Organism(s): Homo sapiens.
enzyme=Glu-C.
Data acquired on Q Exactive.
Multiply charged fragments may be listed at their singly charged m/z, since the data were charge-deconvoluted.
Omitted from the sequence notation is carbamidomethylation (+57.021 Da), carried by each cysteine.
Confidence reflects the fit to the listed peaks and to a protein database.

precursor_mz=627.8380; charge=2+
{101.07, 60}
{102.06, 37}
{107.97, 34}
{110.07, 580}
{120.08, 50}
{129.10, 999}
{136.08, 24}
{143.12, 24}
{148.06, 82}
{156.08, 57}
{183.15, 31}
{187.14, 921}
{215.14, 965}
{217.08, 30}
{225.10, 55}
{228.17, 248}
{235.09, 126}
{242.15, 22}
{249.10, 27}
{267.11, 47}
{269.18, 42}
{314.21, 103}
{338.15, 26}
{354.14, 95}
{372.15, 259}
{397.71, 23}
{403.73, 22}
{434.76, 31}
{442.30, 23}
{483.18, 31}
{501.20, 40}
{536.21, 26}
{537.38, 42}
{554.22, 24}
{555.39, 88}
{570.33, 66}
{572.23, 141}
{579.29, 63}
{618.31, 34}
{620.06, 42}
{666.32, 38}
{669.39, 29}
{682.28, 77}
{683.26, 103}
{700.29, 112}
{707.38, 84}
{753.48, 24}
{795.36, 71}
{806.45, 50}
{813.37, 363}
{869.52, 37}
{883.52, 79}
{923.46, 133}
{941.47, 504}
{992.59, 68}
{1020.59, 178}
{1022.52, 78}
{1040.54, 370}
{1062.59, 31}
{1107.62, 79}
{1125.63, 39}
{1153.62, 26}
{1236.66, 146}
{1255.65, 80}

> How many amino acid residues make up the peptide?
Number of residues: 11.

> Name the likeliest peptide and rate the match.
1) TLVKIQAEHSE, confident

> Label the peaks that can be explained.
b2 at 215.14, a2 at 187.14, imm H at 110.07, y8 at 941.47, y9 at 1040.54, y7 at 813.37, y3 at 372.15, internal VK at 228.17, b9 at 1020.59, y5 at 572.23, y8-H2O at 923.46, y2 at 235.09, y6 at 700.29, y6-NH3 at 683.26, b3 at 314.21, y3-H2O at 354.14, b5 at 555.39, y1 at 148.06, b10 at 1107.62, b8 at 883.52, y9-H2O at 1022.52, y6-H2O at 682.28, y7-H2O at 795.36, a9 at 992.59, imm Q at 101.07, internal HS at 225.10, internal EH at 267.11, b5-H2O at 537.38, y4 at 501.20, imm E at 102.06, y4-H2O at 483.18, y2-H2O at 217.08, internal EH-H2O at 249.10, internal AEH at 338.15, y10 at 1153.62, y5-H2O at 554.22, b4 at 442.30, internal IQ at 242.15

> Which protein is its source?
T-complex protein 1 subunit zeta (CCT6A, P40227), residues 462 to 472.